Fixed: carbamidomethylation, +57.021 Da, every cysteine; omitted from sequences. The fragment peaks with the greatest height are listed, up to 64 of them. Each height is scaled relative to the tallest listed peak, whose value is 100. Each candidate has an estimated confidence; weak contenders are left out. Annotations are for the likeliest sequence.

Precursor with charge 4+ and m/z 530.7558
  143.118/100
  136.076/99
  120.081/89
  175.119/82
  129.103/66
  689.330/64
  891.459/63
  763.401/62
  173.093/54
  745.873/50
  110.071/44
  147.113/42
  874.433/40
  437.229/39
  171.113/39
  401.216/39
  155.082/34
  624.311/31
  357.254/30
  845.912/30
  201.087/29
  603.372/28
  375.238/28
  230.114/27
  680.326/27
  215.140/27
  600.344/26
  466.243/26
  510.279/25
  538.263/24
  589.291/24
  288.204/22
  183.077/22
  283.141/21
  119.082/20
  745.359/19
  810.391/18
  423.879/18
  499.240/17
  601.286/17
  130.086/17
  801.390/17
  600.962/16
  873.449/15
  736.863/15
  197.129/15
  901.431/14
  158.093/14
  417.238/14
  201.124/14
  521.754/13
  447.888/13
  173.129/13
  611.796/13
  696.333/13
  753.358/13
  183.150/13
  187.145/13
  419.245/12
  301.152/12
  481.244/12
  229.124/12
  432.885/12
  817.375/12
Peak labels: imm. H at 110.071, imm. Y at 136.076, y1-NH3 at 158.093, a2 at 173.093, y1 at 175.119, b2-H2O at 183.077, b2 at 201.087, internal-ATQ-H2O at 283.141, y2 at 288.204, internal-ATQ at 301.152, y3 at 375.238, y4-H2O at 510.279, y9^2 at 589.291, y11-H2O^2 at 680.326, y11^2 at 689.330, y12-H2O^2 at 736.863, y12^2 at 745.873, y13^2 at 810.391, y14^2 at 845.912, y15-NH3^2 at 901.431
Best candidate: EATQAEIEADRSYQH(ox)SLR
Estimated confidence: leaning
Other contenders: none
Observed mass: 2118.994 Da

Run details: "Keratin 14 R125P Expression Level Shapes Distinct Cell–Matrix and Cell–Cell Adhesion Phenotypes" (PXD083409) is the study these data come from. Sample source (organism): Homo sapiens. The sample was digested using trypsin. Measured on Q Exactive HF.